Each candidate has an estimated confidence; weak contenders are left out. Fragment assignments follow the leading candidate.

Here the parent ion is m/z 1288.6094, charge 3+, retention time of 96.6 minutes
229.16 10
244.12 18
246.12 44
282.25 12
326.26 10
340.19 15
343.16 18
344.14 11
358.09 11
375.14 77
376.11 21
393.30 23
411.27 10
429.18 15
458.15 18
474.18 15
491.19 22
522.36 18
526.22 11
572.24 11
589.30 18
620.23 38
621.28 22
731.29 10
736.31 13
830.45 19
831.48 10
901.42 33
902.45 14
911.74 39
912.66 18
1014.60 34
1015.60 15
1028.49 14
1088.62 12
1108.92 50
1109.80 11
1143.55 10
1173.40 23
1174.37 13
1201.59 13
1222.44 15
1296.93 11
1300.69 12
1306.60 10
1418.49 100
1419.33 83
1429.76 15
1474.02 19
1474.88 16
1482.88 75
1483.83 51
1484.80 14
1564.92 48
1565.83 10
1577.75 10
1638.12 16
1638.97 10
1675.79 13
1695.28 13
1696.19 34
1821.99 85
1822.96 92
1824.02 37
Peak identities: y3+ +FVK at 393.30 | y4+ +E at 522.36 | y15+ at 1821.99 | y15++ at 911.74 | y19++ at 1108.92 | y20++ +E at 1173.40 | y24++ at 1418.49 | y27++ +FYE at 1638.12 | y28++ +D at 1695.28 | b3+ +MNE at 375.14 | b4+ +V at 474.18 | b5+ +D at 589.30 | b6+ +F at 736.31 | b8+ +YE at 1028.49 | b3-NH3+ at 358.09 | b5-NH3+ at 572.24 | y2-NH3+ or b2-NH3+ at 229.16 | b2+ or y2+ at 246.12 | y25++ or y12+ at 1482.88 | b3+ 13C at 376.11 | y15+ 13C at 1822.96
Ranked matches:
  MNEVDFYEPFMDEPIAIPNKPYTEEELVEFVK at M+1 (confidence 40%)
  MNEVDFYEPFMDEPIAIPN(deam)KPYTEEELVEFVK (confidence 35%)

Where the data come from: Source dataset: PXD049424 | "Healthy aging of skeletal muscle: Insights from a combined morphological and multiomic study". Organism(s): Homo sapiens. The sample: material: skeletal muscle biopsy; clinical group: healthy (no neuromuscular disorder); extract: whole tissue protein lysate, tryptic digest. Proteolysis: trypsin. Fragmentation by HCD; spectra measured on Orbitrap Fusion Lumos. Low-resolution MS/MS; allow 0.5 m/z on fragment masses.